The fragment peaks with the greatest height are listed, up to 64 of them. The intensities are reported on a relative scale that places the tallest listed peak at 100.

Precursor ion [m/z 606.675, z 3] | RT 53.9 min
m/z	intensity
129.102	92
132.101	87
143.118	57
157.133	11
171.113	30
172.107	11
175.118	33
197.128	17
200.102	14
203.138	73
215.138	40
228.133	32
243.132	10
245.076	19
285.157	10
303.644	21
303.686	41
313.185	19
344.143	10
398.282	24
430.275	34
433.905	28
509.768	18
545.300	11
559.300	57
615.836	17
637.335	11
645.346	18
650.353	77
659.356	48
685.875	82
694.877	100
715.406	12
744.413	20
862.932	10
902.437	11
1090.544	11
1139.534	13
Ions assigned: y1+ (132.101), y2+ (203.138), b2+ (171.113), b10++ (509.768), b11++ (559.300), b12++ (615.836), b13++ (659.356), b14++ (694.877), b15++ (744.413), y3-H2O+ (313.185), b13-H2O++ (650.353), b14-H2O++ (685.875), a2+ (143.118), int QA-CO (172.107), int VP (197.128), int QA (200.102), int VQ (228.133)
Shortlist: {"GIKVPGHVDDVLSAVQAL": "99%"}
PTMs: none
Chemical formula: C81H136N22O25
Cleavages seen: 9 of 17
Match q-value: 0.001

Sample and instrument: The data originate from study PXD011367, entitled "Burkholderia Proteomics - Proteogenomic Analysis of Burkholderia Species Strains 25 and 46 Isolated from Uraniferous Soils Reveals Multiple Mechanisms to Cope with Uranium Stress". The sample was prepared from Burkholderia sp. H5.7(2011). Experimental condition: strain: SRS-46; genome: SAMN08567954; material: cells; treatment: uranyl nitrate; dose: 1000 µM uranium; time: 1 day; medium: 4 M medium with 0.04% yeast extract. Peptides were generated by digestion with trypsin. The measurements were made on Q Exactive.